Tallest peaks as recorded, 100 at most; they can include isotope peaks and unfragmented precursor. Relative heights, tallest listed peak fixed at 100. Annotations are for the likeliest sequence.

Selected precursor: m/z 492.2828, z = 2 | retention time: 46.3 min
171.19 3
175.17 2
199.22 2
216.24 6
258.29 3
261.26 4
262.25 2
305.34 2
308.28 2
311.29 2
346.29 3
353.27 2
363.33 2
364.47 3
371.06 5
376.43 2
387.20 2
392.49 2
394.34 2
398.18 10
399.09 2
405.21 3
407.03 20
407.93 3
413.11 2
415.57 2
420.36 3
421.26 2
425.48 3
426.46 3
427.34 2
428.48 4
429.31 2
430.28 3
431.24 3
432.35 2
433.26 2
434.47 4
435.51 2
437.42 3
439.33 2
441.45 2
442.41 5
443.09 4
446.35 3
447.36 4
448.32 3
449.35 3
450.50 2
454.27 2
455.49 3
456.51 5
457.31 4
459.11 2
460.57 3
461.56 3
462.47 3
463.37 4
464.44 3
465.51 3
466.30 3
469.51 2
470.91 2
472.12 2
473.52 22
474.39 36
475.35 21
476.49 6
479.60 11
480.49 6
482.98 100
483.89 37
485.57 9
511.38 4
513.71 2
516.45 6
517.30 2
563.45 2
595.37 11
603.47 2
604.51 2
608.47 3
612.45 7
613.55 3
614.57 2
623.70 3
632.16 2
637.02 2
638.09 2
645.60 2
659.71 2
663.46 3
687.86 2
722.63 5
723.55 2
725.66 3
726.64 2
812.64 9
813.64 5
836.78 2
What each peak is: 261.26 y2, 398.18 y3, 511.38 y4, 612.45 y5, 812.64 y7, 407.03 y7++, 171.19 b2, 258.29 b3, 722.63 b7, 595.37 y5-NH3, 353.27 b4-H2O, 482.98 p-H2O++, 399.09 y3 isotope, 613.55 y5 isotope, 723.55 b7 isotope, 813.64 y7 isotope
Match: VASLTLHNK as its M+1 isotope (0.85); else other (0.15)
Mods: none; Elemental formula: C43H75N13O13; Calculated mass: 981.5607 Da; Intensity explained: 35%; Cleavages seen: 6 of 8; Protein: Ankycorbin (RAI14, Q9P0K7); Residues: 356-364; Organism: Homo sapiens

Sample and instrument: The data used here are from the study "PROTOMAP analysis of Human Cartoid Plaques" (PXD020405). organism=Homo sapiens. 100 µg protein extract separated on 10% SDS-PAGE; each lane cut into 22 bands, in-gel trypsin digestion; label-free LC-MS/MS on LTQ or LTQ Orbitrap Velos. Recorded for this sample: material: carotid atherosclerotic plaque tissue; clinical group: carotid atherosclerosis; method: SDS-PAGE in-gel tryptic digest, label-free LC-MS/MS; fraction: gel band 4. Proteolysis was carried out with trypsin. Ions fragmented via CID. Expect fragment mass errors of up to 0.5 m/z.